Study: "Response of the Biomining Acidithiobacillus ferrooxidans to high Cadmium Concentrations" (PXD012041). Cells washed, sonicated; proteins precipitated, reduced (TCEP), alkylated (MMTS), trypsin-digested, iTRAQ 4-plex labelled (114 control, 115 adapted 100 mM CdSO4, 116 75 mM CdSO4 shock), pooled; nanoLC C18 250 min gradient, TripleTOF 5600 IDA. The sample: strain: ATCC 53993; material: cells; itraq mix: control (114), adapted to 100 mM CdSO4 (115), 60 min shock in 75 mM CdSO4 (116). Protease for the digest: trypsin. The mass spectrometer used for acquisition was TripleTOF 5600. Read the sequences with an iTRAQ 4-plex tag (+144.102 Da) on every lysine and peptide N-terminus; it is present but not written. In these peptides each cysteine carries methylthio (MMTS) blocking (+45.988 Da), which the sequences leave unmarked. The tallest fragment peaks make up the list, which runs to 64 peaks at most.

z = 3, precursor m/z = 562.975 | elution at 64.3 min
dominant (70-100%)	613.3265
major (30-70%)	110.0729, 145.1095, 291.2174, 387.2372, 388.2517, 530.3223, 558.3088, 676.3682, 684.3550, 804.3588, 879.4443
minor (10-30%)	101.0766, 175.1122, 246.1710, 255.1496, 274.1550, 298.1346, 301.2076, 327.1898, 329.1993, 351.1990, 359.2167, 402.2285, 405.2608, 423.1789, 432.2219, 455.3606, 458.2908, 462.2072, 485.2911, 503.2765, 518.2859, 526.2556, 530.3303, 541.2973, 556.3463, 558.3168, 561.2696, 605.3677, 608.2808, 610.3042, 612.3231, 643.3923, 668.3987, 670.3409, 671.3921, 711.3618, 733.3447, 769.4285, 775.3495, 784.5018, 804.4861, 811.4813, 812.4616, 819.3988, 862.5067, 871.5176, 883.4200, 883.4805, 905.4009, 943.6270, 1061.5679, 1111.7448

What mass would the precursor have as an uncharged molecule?
1685.903 Da, the result of (m/z minus 1.00728) times 3.

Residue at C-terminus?
Lysine, i.e. K.

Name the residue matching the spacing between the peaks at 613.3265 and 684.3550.
Spacing 71.0285 -> alanine (A), residue mass 71.0371.

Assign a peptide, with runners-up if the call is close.
* ELPEAQAGAASLNK, probability 0.99

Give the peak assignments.
291.2174 is y1, 405.2608 is y2, 605.3677 is y4, 804.4861 is y7, 274.1550 is b1, 387.2372 is b2, 613.3265 is b4, 684.3550 is b5, 883.4805 is b7, 145.1095 is cleaved tag

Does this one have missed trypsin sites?
No missed sites.

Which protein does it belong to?
OmpH family outer membrane protein (DN052_01135, A0A2W1K4E6), residues 38 to 51.